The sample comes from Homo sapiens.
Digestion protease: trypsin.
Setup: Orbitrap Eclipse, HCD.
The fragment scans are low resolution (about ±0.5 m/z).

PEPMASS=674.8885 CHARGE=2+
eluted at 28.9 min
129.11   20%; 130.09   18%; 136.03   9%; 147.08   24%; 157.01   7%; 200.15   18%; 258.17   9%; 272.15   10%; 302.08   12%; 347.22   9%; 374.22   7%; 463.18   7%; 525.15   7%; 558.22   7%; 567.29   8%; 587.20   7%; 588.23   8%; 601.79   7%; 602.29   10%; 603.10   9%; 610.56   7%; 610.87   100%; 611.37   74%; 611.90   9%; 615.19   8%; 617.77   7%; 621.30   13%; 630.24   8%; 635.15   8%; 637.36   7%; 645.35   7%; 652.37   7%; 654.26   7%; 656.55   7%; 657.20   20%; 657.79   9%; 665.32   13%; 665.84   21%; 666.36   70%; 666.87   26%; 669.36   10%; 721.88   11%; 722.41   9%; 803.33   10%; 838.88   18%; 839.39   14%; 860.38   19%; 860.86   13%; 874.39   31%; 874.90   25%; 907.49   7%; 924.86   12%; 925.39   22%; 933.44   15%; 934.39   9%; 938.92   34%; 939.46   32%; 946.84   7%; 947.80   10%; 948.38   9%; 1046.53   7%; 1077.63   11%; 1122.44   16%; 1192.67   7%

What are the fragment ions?
147.08 = y1 +K; 525.15 = y5; 1077.63 = y10; 1192.67 = y11 +D; 272.15 = b2 +RD; 654.26 = b5 +IIR; 601.79 = b11++; 637.36 = b5-NH3; 129.11 = a1 or y1-H2O; 666.36 = parent-H2O++; 136.03 = Y immonium

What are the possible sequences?
RDIIRAVGAYSK (confidence 99%)

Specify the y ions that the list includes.
y1, y5, y10 and y11.

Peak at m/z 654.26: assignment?
The signal at m/z 654.26 corresponds to b5, namely the first 5 residues (RDIIR), charge 1+.

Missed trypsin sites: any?
Total missed: 2 (after R1 and R5).